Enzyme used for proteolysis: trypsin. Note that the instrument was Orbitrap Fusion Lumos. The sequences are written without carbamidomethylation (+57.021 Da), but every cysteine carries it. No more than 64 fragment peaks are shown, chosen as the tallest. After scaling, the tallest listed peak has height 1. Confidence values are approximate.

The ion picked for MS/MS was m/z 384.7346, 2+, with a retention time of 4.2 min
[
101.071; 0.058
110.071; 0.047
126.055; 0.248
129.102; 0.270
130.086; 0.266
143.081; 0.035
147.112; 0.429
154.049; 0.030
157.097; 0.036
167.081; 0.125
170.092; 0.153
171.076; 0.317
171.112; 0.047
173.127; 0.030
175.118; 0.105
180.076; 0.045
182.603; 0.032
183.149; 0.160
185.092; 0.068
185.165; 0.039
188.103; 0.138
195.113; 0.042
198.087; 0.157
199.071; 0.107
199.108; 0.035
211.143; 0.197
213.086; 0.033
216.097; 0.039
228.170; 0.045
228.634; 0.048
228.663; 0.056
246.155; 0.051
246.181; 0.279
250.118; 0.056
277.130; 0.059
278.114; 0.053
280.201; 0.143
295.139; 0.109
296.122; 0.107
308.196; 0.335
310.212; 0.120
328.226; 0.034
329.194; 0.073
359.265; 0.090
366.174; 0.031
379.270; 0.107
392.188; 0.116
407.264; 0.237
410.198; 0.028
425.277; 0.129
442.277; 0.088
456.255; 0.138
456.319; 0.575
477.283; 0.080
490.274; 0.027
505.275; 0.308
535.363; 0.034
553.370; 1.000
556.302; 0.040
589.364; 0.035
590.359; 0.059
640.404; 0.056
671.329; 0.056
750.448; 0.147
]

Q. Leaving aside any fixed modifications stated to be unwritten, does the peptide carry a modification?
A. None.

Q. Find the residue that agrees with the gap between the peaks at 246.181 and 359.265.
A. Spacing 113.084 -> leucine or isoleucine (L/I), residue mass 113.084.

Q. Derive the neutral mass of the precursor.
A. The neutral mass is 767.455 Da, from (m/z − 1.00728) × 2.

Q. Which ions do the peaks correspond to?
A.
147.11,y(1)
246.18,y(2)
359.27,y(3)
456.32,y(4)
228.66,y(4)²⁺
553.37,y(5)
640.40,y(6)
216.10,b(2)
129.10,y(1)-H2O
130.09,y(1)-NH3
228.17,y(2)-H2O
198.09,b(2)-H2O
199.07,b(2)-NH3
295.14,b(3)-H2O
296.12,b(3)-NH3
392.19,b(4)-H2O
505.28,b(5)-H2O
101.07,a(1)
188.10,a(2)
157.10,internal SP-CO
167.08,internal SP-H2O
183.15,internal PI-CO
185.09,internal SP
195.11,internal PP
211.14,internal PI
308.20,internal PPI
310.21,internal PIV
407.26,internal PPIV

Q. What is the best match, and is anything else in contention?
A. QSPPIVK
Estimated confidence: very high
Alternatives: none